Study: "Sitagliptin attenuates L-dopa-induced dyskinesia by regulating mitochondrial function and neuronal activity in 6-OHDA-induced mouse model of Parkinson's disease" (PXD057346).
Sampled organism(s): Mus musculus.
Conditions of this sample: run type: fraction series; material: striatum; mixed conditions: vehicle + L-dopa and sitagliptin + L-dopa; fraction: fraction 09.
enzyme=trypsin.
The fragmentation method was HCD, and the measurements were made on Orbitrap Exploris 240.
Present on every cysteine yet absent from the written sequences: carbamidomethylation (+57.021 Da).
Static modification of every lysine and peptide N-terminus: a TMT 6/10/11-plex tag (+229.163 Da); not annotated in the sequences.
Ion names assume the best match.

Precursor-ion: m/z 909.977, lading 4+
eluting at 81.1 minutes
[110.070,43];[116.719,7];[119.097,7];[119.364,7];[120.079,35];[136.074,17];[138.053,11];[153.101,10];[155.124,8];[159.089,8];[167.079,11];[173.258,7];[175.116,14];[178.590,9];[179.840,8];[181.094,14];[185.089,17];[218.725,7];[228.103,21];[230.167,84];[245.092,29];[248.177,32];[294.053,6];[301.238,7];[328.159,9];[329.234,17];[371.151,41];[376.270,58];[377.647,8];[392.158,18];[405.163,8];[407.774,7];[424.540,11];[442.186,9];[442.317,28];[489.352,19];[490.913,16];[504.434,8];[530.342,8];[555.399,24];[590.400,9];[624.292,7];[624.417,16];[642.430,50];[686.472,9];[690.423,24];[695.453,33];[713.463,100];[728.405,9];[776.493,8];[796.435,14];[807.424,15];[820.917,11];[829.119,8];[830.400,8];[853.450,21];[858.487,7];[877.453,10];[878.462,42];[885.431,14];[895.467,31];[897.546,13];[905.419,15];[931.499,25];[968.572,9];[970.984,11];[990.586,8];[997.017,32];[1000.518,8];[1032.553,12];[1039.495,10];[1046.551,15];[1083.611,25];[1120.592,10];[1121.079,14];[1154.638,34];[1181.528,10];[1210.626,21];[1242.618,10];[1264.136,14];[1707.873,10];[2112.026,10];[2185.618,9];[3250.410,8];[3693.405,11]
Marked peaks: y1 +K (376.270) | y2 +L (489.352) | y4 +NS (690.423) | y9²⁺ (796.435) | y10²⁺ +N (853.450) | y12²⁺ +GV (931.499) | y13²⁺ +M (997.017) | y14²⁺ +V (1046.551) | b1 +V (329.234) | b2 +I (442.317) | b3 +I (555.399) | b4 +S (642.430) | b5 +A (713.463) | b7 +PS (897.546) | b9 +AD (1083.611) | b10 +A (1154.638) | b4-H2O (624.417) | b5-H2O (695.453) | a1 (301.238) | internal PS-H2O (167.079) | internal PS (185.089) | internal PM[+15.9949] (245.092) | internal PSAD (371.151) | internal PM[+15.9949]F (392.158) | internal PSADA (442.186) | immonium H (110.070) | immonium F (120.079) | immonium Y (136.074) | whole tag (230.167)
Candidate: VIISAPSADAPM[+15.9949]FVMGVNHEKYDNSLK
Est. probability: 0.99
Bond coverage: 16 of 26; Precursor neutral mass: 3635.879 Da